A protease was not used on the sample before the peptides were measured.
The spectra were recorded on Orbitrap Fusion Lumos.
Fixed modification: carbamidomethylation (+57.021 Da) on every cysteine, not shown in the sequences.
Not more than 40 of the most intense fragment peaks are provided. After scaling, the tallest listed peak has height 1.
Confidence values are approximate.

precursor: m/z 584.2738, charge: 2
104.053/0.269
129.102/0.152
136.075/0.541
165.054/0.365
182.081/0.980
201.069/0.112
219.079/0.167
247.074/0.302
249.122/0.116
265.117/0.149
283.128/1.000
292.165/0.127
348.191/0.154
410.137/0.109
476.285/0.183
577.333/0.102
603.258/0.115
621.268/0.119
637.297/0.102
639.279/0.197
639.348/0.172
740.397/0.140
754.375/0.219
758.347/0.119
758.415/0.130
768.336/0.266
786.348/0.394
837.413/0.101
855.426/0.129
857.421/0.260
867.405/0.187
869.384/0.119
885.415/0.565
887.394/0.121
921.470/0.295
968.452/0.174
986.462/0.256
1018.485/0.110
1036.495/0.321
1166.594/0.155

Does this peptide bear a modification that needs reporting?
No.

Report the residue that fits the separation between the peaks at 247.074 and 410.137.
That is a gap of 163.063, so it matches tyrosine (Y) (residue mass 163.063).

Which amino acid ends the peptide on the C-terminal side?
Residue: tyrosine (Y).

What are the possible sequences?
MDYKTFVTY (confident)

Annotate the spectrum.
104.053 -> immonium M | 136.075 -> immonium Y | 182.081 -> y1 | 219.079 -> a2 | 247.074 -> b2 | 249.122 -> int. TF | 265.117 -> y2-H2O | 283.128 -> y2 | 292.165 -> int. YK | 348.191 -> int. TFV | 410.137 -> b3 | 476.285 -> int. KTFV | 621.268 -> b5-H2O | 639.279 -> b5 | 740.397 -> y6-H2O | 758.347 -> a6 | 768.336 -> b6-H2O | 786.348 -> b6 | 857.421 -> a7 | 867.405 -> b7-H2O | 885.415 -> b7 | 921.470 -> y7 | 968.452 -> b8-H2O | 986.462 -> b8 | 1018.485 -> y8-H2O | 1036.495 -> y8

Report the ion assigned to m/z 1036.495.
The ion at m/z 1036.495 is y8, corresponding to the last 8 residues (DYKTFVTY), charge 1+.

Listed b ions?
b2, b3, b5, b6, b7 and b8.

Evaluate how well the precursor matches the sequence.
Error +1.1 ppm vs. calculated m/z 584.2732.

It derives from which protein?
26S proteasome non-ATPase regulatory subunit 6 (PSMD6, Q15008, Homo sapiens), residues 214 to 222.